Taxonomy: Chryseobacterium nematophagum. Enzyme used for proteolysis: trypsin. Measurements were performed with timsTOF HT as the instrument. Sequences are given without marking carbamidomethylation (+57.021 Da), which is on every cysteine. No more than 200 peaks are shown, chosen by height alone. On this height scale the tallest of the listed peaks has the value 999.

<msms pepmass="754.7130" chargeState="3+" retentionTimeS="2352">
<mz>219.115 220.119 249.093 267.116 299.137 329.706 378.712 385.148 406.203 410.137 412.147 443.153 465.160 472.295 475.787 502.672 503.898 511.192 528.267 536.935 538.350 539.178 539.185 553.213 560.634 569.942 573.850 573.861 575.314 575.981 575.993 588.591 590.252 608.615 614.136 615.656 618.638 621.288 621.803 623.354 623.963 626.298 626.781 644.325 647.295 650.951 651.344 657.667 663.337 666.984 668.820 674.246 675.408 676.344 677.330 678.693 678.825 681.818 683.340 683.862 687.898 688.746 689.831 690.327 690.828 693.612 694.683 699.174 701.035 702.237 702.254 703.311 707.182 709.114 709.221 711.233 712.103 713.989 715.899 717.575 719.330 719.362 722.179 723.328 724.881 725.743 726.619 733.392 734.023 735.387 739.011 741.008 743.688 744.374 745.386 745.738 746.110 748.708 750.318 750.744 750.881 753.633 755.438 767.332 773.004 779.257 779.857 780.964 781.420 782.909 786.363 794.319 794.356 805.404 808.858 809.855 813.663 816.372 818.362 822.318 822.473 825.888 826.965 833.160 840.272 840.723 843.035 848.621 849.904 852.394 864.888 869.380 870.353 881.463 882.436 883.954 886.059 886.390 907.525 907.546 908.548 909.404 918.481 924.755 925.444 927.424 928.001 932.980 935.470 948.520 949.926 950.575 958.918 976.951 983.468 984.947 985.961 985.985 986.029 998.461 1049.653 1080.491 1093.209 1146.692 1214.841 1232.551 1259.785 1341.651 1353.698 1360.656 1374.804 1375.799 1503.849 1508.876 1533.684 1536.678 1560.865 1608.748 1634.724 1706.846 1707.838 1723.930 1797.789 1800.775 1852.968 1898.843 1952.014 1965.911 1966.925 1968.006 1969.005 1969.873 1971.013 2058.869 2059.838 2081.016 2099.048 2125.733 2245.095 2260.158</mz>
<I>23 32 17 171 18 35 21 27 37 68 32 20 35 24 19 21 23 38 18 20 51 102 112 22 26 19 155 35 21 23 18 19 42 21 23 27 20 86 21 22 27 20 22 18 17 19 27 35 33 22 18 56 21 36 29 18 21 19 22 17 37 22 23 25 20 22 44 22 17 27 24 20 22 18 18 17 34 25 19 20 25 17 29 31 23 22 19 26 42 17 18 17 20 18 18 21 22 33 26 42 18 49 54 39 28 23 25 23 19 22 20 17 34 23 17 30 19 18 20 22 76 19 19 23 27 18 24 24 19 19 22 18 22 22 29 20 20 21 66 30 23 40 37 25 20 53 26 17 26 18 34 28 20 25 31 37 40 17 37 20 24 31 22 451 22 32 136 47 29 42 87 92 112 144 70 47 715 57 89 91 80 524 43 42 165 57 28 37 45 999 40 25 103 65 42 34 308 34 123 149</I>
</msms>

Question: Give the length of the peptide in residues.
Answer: Residue count: 18.

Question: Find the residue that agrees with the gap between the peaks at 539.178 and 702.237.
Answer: The peaks are 163.059 apart, matching tyrosine (Y) with residue mass 163.063.

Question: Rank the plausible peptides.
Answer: {"YMDEYGEDIPVKFHHLIR": "confident, 99%"}

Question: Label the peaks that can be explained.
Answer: 267.116 [a2], 410.137 [b3], 465.160 [internal-DEYG], 472.295 [internal-PVKF], 475.787 [y7^2+], 538.350 [y4], 539.178 [b4], 539.185 [internal-MDEY], 573.850 [y9^2+], 674.246 [a5], 675.408 [y5], 687.898 [y11^2+], 702.237 [b5], 748.708 [p-H2O^3+], 794.356 [b13^2+], 822.473 [y6], 918.481 [y15-NH3^2+], 950.575 [y7], 1049.653 [y8], 1146.692 [y9], 1259.785 [y10], 1374.804 [y11], 1375.799 [y11 13C], 1503.849 [y12], 1560.865 [y13], 1723.930 [y14], 1852.968 [y15], 1968.006 [y16], 1969.005 [y16 13C], 2081.016 [y17-H2O], 2099.048 [y17]

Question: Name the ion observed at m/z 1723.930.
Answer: m/z 1723.930 corresponds to y14, i.e. the last 14 residues (YGEDIPVKFHHLIR), charge 1+.

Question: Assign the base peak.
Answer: For m/z 1968.006, the assignment is y16: the last 16 residues (DEYGEDIPVKFHHLIR), charge 1+.